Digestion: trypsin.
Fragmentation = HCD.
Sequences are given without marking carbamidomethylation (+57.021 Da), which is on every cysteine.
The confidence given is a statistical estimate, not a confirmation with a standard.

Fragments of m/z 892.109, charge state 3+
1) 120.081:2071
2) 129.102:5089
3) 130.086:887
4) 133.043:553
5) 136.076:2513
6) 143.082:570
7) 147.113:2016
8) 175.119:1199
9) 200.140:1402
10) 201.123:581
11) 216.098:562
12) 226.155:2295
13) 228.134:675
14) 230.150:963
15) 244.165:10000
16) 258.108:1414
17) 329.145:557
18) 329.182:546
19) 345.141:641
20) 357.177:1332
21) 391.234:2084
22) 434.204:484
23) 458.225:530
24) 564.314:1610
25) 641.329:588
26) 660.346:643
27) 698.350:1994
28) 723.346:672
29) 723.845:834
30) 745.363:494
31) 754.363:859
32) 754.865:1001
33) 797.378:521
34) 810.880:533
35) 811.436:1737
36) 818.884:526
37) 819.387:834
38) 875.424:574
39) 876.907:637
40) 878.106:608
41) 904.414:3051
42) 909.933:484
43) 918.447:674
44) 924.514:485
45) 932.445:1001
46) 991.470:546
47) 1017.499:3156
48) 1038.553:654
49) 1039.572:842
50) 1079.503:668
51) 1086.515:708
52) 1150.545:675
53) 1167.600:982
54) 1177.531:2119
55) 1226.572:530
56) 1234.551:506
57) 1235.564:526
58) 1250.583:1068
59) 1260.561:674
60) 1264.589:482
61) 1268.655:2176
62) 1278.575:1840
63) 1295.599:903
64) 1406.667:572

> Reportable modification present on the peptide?
Yes, it is modified: carbamylation on the N-terminus.

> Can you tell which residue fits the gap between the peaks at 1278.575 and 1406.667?
Subtraction gives 128.092, which matches the residue mass of lysine (K) (128.095).

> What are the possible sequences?
(+43.01)-VDVFREDLCTKTENLLGSYFPK - 0.99

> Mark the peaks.
- y1, 147.113
- y2, 244.165
- y3, 391.234
- y5, 641.329
- y6, 698.350
- y7, 811.436
- y8, 924.514
- y9, 1038.553
- y10, 1167.600
- y11, 1268.655
- b1, 143.082
- b2, 258.108
- b3, 357.177
- b5, 660.346
- b7, 904.414
- b8, 1017.499
- b9, 1177.531
- b10, 1278.575
- b11, 1406.667
- b12^2, 754.363
- b13^2, 818.884
- b15^2, 932.445
- y1-18, 129.102
- y1-17, 130.086
- y2-18, 226.155
- b10-18, 1260.561
- b12-18^2, 745.363
- a3, 329.182
- a10, 1250.583
- NL-28 internal, 200.140
- NL internal, 228.134
- TK internal, 230.150
- TEN internal, 345.141
- TENL internal, 458.225
- Imm-F, 120.081
- Imm-C(cam), 133.043
- Imm-Y, 136.076
- b12^2 M+1, 754.865
- b13^2 M+1, 819.387